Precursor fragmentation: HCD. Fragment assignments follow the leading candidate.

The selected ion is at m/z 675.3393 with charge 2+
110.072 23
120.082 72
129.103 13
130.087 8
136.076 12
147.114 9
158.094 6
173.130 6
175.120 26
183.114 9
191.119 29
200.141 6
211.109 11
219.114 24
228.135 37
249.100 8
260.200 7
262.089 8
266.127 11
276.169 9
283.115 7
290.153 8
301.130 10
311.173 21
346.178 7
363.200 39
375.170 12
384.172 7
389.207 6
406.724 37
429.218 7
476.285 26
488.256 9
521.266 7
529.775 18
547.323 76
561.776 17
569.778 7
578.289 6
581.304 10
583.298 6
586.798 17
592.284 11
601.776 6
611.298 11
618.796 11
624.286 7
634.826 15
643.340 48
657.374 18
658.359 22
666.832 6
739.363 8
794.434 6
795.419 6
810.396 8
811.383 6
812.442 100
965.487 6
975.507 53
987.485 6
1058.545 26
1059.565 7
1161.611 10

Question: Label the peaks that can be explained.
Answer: y1 +R = 175.120 | y2 +T = 276.169 | y3 +S = 363.200 | y4 +L = 476.285 | y5 +A = 547.323 | y7 +HQ = 812.442 | y7(2+) = 406.724 | y8 +Y = 975.507 | y8(2+) = 488.256 | y9(2+) +M[Oxidation] = 561.776 | y10(2+) +N = 618.796 | b2 +LN = 228.135 | b3 +M[Oxidation] = 375.170 | b8 = 987.485 | y1-NH3 = 158.094 | y3-NH3 = 346.178 | y6-H2O = 657.374 | y6-NH3 = 658.359 | y7-H2O = 794.434 | y7-NH3 = 795.419 | y9-CH4SO = 1058.545 | y9-CH4SO(2+) = 529.775 | y10-CH4SO(2+) = 586.798 | b2-NH3 = 211.109 | b3-CH4SO = 311.173 | b5-CH4SO = 611.298 | b7-CH4SO = 810.396 | a2 = 200.141 | precursor-CH4SO(2+) = 643.340 | precursor-NH3(2+) = 666.832 | int(NM[Oxidation]) = 262.089 | int(HQ) = 266.127 | int(YH) = 301.130 | imm H = 110.072 | imm Y = 136.076

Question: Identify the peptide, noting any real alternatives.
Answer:
#1 LNM[Oxidation]YHQALSTR (99%)

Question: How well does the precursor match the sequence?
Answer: The mass error is +6.1 ppm, as the calculated m/z is 675.3352.

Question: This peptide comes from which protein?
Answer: Exocyst complex component 3 (EXOC3, O60645), residues 312 to 322.

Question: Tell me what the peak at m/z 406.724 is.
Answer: The peak at m/z 406.724 comes from y7(2+), that is, the last 7 residues (HQALSTR), charge 2+.